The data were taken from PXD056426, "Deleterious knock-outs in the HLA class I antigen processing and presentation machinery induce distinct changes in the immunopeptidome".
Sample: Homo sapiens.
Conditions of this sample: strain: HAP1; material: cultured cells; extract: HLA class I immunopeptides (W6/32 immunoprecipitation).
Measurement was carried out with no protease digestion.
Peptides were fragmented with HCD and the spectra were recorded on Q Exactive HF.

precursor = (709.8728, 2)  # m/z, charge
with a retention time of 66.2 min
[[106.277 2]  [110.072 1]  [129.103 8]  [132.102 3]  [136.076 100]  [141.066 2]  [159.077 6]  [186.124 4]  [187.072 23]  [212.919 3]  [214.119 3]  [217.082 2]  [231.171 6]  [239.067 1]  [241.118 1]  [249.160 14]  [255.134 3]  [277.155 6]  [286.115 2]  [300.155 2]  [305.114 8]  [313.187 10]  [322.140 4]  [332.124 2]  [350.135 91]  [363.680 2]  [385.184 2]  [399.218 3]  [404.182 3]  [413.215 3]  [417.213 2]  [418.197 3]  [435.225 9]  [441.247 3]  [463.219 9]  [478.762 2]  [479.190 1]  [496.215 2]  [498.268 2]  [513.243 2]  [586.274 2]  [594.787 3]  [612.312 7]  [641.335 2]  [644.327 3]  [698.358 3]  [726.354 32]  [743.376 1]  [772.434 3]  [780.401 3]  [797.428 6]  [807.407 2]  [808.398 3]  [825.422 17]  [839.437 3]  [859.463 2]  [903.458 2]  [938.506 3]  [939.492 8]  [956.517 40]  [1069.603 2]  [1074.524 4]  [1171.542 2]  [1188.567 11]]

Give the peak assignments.
y1 +L	132.102
y2 +V	231.171
y8	772.434
y9 +S	859.463
y10 +P	956.517
y10^2	478.762
y11 +L	1069.603
b2 +GE	187.072
b3 +Y	350.135
b4 +L	463.219
b9	903.458
b11 +GN	1074.524
b12 +N	1188.567
b12^2	594.787
y4-H2O	441.247
y10-H2O	938.506
y10-NH3	939.492
b3-H2O	332.124
b12-NH3	1171.542
b12-NH3^2	586.274
a2	159.077
a3	322.140
a4	435.225
internal KG	186.124
internal NV	214.119
internal YL-CO	249.160
internal YL	277.155
internal GNN	286.115
internal PSK	313.187
internal GNNV	385.184
internal PSKGAG	498.268
imm Y	136.076

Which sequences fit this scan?
- GEYLPSKGAGNNVL (prob. 99%)

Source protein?
Zinc finger MYM-type protein 2 (ZMYM2, Q9UBW7), residues 471 to 484.

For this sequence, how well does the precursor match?
Taking 709.8673 as the calculated m/z, the error equals +7.7 ppm.

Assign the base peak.
m/z 136.076 represents imm Y, namely the immonium ion of tyrosine.